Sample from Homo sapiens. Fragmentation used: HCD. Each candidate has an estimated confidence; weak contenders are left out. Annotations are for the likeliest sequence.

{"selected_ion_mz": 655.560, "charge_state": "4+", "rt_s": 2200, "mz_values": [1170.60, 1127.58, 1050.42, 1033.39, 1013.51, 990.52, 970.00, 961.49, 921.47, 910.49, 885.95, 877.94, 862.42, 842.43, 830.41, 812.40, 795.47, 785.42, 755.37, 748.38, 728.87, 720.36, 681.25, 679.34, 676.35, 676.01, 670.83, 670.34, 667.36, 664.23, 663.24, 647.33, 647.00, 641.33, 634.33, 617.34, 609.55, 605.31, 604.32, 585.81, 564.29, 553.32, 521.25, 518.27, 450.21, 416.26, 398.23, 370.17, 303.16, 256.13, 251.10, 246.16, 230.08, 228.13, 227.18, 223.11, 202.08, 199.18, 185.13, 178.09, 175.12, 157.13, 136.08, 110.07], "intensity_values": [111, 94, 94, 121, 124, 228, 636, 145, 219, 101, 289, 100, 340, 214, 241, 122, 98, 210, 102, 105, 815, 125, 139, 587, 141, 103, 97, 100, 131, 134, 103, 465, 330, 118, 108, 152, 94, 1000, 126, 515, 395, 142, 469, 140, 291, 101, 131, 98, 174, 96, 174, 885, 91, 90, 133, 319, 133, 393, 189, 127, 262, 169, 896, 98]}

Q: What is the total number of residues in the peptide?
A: The peptide is 24 residues long.

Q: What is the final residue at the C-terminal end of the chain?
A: Arginine (R).

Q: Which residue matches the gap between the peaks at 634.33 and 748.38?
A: It works out to 114.05, which fits asparagine (N) (residue mass 114.04).

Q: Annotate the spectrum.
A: 175.12 [y1 +R]; 450.21 [y4 +SGM]; 521.25 [y5 +A]; 634.33 [y6 +L]; 748.38 [y7 +N]; 862.42 [y8 +N]; 990.52 [y9 +K]; 1127.58 [y10 +H]; 564.29 [y10++]; 679.34 [y12++ +TE]; 728.87 [y13++ +V]; 785.42 [y14++ +I]; 842.43 [y15++ +N]; 885.95 [y16++ +S]; 921.47 [y17++ +A]; 970.00 [y18++ +P]; 647.00 [y18+++]; 1013.51 [y19++ +S]; 676.01 [y19+++]; 251.10 [b2 +YS]; 681.25 [b6]; 1050.42 [b10]; 670.83 [y12-NH3++]; 720.36 [y13-NH3++]; 961.49 [y18-NH3++]; 663.24 [b6-H2O]; 664.23 [b6-NH3]; 1033.39 [b10-NH3]; 223.11 [a2]; 157.13 [internal LA-CO]; 185.13 [internal LA]; 202.08 [internal NS]; 228.13 [internal NI]; 230.08 [internal DN]; 256.13 [internal SPA]; 370.17 [internal NSPA]; 110.07 [Imm-H]; 136.08 [Imm-Y]; 647.33 [y18+++ isotope]; 676.35 [y19+++ isotope]

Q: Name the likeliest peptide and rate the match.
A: {"YSDNNSPASNIVTEHKNNLASGMR": 0.99}

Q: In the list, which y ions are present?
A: y1, y4, y5, y6, y7, y8, y9, y10, y12, y13, y14, y15, y16, y17, y18 and y19.

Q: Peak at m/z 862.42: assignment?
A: The ion observed at m/z 862.42 is y8. It represents the last 8 residues (NNLASGMR), charge 1+.

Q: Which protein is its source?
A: Gametocyte-specific factor 1 (GTSF1, Q8WW33), residues 126 to 149.